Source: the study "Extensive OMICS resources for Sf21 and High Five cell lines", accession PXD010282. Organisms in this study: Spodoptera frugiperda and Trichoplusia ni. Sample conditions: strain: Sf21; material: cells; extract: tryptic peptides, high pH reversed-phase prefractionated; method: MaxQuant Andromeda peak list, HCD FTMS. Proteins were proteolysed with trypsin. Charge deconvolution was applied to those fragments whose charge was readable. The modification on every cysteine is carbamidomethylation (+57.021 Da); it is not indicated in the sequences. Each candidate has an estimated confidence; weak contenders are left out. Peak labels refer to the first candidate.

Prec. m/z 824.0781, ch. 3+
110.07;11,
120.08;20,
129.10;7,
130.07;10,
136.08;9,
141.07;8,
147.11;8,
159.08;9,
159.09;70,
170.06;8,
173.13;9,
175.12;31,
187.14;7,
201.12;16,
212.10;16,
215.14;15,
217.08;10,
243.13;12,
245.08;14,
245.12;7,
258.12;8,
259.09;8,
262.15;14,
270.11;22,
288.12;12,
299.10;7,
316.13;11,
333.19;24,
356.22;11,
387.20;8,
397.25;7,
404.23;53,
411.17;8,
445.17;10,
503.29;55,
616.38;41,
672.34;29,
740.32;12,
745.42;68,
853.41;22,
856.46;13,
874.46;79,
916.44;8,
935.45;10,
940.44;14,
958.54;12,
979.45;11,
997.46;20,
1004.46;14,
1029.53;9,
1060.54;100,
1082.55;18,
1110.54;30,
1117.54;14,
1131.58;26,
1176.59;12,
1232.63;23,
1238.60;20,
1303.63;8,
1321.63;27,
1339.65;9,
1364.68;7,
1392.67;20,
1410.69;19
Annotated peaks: 175.12 = y1 +R; 262.15 = y2 +S; 333.19 = y3 +A; 404.23 = y4 +A; 503.29 = y5 +V; 616.38 = y6 +L; 745.42 = y7 +E; 874.46 = y8 +E; 1060.54 = y9 +W; 1131.58 = y10 +A; 1232.63 = y11 +T; 159.08 = b2 +AS; 288.12 = b3 +E; 740.32 = b7; 853.41 = b8 +L; 940.44 = b9 +S; 997.46 = b10 +G; 1110.54 = b11 +L; 1238.60 = b12 +Q; 1339.65 = b13 +T; 1410.69 = b14 +A; 245.12 = y2-NH3; 387.20 = y4-NH3; 856.46 = y8-H2O; 141.07 = b2-H2O; 270.11 = b3-H2O; 979.45 = b10-H2O; 1321.63 = b13-H2O; 1392.67 = b14-H2O; 1082.55 = a11; 173.13 = internal LS-CO; 201.12 = internal LS; 215.14 = internal EL-CO; 217.08 = internal SE; 243.13 = internal EL; 258.12 = internal AW; 259.09 = internal EE; 316.13 = internal WE; 445.17 = internal WEE; 110.07 = imm(H); 159.09 = imm(W)
Interpretation: ASEVSEHLSGLQTAWEELVAASR, very strong, 99%
Modifications: none | Elemental formula: C106H168N30O38 | Cleavages seen: 18 of 22 | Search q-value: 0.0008 | Order not fixed by the main ion series: A1-S2, V4-H7